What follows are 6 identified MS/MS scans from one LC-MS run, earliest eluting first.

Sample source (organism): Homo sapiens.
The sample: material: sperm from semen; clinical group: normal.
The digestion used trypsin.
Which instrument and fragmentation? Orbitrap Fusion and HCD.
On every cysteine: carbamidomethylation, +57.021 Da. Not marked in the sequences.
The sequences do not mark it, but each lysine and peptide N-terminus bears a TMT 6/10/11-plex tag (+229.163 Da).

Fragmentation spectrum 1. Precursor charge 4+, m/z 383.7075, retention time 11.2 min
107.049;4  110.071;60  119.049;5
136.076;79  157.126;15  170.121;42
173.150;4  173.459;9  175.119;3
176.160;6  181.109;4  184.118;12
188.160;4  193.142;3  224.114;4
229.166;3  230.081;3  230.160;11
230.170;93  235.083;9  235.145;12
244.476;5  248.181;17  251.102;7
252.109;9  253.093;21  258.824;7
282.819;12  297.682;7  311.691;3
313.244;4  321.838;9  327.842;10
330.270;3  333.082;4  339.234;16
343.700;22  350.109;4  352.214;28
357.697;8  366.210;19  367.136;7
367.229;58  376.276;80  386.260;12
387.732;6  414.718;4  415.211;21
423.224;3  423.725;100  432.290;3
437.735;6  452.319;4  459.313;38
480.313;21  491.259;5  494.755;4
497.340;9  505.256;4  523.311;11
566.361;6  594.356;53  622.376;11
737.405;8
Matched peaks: y1 376.276, y2 523.311, b1 367.229, b1(2+) 184.118, b2 480.313, b3 594.356, b3(2+) 297.682, b4(2+) 366.210, b4(3+) 244.476, b5(2+) 423.725, b5(3+) 282.819, b6(2+) 505.256, y2-CH4SO 459.313, y3-CH4SO 622.376, y4-CH4SO 737.405, b4-NH3(2+) 357.697, b5-H2O(2+) 414.718, b5-NH3(2+) 415.211, a1 339.234, a2 452.319, a3 566.361, NH-CO internal 224.114, NH internal 252.109, HD internal 253.093, NHD internal 367.136, immonium H 110.071, immonium Y 136.076, intact tag 230.170
Match: HLNHDYM(ox)K
Probability correct: 99%
Taxon: Homo sapiens

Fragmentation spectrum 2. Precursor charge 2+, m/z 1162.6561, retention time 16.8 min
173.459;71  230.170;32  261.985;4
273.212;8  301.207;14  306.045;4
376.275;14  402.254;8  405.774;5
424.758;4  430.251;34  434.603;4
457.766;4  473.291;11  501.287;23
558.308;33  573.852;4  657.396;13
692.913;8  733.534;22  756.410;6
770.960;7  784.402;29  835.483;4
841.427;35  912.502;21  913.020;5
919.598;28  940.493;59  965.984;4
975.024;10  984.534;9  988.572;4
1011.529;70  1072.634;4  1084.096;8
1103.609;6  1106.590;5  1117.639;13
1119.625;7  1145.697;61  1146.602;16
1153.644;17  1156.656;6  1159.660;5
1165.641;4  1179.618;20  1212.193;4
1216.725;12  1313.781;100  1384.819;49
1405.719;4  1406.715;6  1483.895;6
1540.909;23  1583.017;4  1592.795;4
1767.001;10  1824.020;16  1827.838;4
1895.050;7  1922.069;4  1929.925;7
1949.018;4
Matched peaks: y1 376.275, y2 733.534, y4 919.598, y6 1145.697, y7 1216.725, y8 1313.781, y8(2+) 657.396, y9 1384.819, y9(2+) 692.913, y10 1483.895, y11 1540.909, y11(2+) 770.960, y12(2+) 835.483, y13 1767.001, y14 1824.020, y15 1895.050, b1 301.207, b2 430.251, b3 501.287, b4 558.308, b6 784.402, b7 841.427, b8 940.493, b9 1011.529, b11 1179.618, b13 1405.719, b16 1949.018, b16(2+) 975.024, a1 273.212, a2 402.254, a3 473.291, a6 756.410, a8 912.502, parent-H2O(2+) 1153.644, intact tag 230.170, b13+i 1406.715
Match: AEAGPEGVAPAPEGEKK
Probability correct: 99%
Taxon: Homo sapiens

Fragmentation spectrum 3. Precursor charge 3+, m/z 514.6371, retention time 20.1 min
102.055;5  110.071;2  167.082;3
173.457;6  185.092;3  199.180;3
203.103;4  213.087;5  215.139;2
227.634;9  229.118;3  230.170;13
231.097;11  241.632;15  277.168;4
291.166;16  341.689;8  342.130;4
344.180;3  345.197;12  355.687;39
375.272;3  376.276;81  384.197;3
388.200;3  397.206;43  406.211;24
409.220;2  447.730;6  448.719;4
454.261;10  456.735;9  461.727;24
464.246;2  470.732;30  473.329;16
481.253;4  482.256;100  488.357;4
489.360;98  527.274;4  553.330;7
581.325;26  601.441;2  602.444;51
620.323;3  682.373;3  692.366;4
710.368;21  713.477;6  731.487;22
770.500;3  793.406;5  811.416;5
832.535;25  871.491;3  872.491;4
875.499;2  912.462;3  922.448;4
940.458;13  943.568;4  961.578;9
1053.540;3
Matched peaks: y1 376.276, y2 489.360, y3 602.444, y4 731.487, y5 832.535, y6 961.578, b1 345.197, b2 482.256, b2(2+) 241.632, b3 581.325, b3(2+) 291.166, b4 710.368, b4(2+) 355.687, b5 811.416, b5(2+) 406.211, b6 940.458, b6(2+) 470.732, b7 1053.540, b7(2+) 527.274, y4-H2O 713.477, y6-H2O 943.568, b2-H2O 464.246, b5-H2O 793.406, b5-H2O(2+) 397.206, b6-H2O 922.448, b6-H2O(2+) 461.727, a2 454.261, a3 553.330, a4 682.373, a6 912.462, ET-CO internal 203.103, ET-H2O internal 213.087, VE internal 229.118, ET internal 231.097, TEL internal 344.180, immonium E 102.055, immonium H 110.071, intact tag 230.170
Match: DHVETELLK
Probability correct: 99%
Taxon: Homo sapiens

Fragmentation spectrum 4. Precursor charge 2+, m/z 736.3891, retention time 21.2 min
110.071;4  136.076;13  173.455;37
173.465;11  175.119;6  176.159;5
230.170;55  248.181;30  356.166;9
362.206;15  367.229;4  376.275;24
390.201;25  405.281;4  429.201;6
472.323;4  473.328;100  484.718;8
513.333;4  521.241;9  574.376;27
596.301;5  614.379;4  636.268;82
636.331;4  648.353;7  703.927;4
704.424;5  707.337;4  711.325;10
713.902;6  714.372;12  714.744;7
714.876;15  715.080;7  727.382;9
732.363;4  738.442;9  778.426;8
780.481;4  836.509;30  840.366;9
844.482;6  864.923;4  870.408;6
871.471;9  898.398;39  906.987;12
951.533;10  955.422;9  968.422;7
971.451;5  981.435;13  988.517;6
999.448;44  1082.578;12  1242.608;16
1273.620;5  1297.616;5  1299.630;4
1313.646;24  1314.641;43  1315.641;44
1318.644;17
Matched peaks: y1 376.275, y2 473.328, y3 574.376, y5 836.509, y6 951.533, y7 1082.578, b1 390.201, b2 521.241, b3 636.268, b5 898.398, b6 999.448, b6-H2O 981.435, a1 362.206, a5 870.408, a6 971.451, parent-H2O(2+) 727.382, immonium Y 136.076, intact tag 230.170
Match: CMDVYTPK
Probability correct: 99%
Taxon: Homo sapiens

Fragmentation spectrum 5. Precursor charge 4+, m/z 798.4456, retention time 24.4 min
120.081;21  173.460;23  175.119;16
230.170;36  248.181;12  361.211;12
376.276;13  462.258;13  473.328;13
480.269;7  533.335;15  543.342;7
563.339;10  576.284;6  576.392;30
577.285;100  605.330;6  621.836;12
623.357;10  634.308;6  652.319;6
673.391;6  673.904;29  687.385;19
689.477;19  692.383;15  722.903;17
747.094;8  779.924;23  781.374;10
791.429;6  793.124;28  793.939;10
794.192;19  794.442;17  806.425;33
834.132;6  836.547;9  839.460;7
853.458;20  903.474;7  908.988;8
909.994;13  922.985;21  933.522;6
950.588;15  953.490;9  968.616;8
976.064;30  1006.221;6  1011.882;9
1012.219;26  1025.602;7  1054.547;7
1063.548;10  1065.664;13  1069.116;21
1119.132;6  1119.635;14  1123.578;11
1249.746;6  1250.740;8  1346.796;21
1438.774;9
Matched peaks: y1 175.119, y6 968.616, y7 1065.664, y7(2+) 533.335, y9 1249.746, y10 1346.796, y10(2+) 673.904, y13(2+) 976.064, y14(2+) 1025.602, y15(2+) 1069.116, y16(2+) 1119.635, y21(3+) 933.522, b3 563.339, b4 692.383, b5 806.425, b6 953.490, b7 1054.547, b12(2+) 922.985, b15(2+) 1063.548, b21(3+) 1006.221, parent-H2O(4+) 793.939, parent-NH3(4+) 794.192, SCK internal 605.330, immonium F 120.081, intact tag 230.170, parent-NH3(4+)+i 794.442, y9+i 1250.740
Match: YGIENFTSVSCKPPSPPPKIER
Probability correct: 99%
Taxon: Homo sapiens

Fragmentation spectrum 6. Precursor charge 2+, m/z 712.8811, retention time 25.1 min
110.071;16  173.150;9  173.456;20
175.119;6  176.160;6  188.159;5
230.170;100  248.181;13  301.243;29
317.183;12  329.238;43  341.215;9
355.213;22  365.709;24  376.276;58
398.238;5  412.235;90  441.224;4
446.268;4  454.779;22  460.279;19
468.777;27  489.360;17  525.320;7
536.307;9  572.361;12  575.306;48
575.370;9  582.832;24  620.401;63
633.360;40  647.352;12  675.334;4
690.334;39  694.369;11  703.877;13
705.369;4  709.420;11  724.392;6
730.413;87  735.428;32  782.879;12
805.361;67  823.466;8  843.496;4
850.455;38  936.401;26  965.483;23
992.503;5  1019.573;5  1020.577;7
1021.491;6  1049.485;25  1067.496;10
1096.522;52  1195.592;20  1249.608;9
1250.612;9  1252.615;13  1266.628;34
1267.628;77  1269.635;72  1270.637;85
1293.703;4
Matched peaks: y1 376.276, y2 489.360, y3 620.401, y4 735.428, y5 850.455, y6 965.483, y7 1096.522, b1 329.238, b2 460.279, b3 575.306, b4 690.334, b5 805.361, b6 936.401, b7 1049.485, a1 301.243, a7 1021.491, parent-H2O(2+) 703.877, intact tag 230.170
Match: VMDDDMLK
Probability correct: 99%
Taxon: Homo sapiens
Apparently also in the isolation window: IATGHNIIDELPPCK (3+), giving y2 536.307, b4 572.361, y3 633.360, b5 709.420, y4 730.413, b6 823.466, y5 843.496, b10 1293.703